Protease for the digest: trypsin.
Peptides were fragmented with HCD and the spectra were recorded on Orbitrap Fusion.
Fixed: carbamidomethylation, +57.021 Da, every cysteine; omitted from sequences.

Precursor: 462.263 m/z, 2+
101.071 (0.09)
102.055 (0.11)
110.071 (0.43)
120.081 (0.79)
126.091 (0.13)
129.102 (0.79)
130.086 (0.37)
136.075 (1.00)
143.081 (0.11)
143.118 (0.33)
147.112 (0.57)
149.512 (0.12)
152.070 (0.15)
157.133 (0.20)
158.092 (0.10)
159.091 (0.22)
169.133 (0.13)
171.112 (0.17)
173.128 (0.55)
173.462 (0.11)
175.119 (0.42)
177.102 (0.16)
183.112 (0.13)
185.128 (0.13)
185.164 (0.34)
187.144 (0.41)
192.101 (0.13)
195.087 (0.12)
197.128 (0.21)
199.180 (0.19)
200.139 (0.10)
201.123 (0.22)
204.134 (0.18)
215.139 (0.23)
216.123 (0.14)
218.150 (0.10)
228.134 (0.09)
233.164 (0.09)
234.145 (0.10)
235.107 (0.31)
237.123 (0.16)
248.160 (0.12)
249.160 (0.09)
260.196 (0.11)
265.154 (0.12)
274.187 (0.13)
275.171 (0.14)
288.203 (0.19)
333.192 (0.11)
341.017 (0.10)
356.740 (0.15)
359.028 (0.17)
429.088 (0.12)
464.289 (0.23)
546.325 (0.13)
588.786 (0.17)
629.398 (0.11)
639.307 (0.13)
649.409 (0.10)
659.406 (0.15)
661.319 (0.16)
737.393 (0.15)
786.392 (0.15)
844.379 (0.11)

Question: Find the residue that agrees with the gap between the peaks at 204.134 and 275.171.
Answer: The spacing comes out at 71.037. That corresponds to alanine (A), residue mass 71.037.

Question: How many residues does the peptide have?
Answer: Peptide length = 9 residues.

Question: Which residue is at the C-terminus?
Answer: K, lysine.

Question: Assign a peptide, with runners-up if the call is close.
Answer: YTITGIAGK
Chance of being right: 99%
Other candidates: none in contention

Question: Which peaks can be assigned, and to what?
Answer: y(1) +K = 147.11, y(2) +G = 204.13, y(3) +A = 275.17, y(6) +TGI = 546.33, y(7) +I = 659.41, y(1)-H2O = 129.10, y(1)-NH3 = 130.09, y(6)-NH3++ = 265.15, a(2) = 237.12, immonium Y = 136.08

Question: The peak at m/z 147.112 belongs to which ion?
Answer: The signal at m/z 147.112 corresponds to y(1), namely the last residue (K), charge 1+.

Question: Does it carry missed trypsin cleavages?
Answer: None were missed.

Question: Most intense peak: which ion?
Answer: Identity of m/z 136.075: immonium Y - the immonium ion of tyrosine.

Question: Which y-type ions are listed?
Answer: y1, y2, y3, y6 and y7.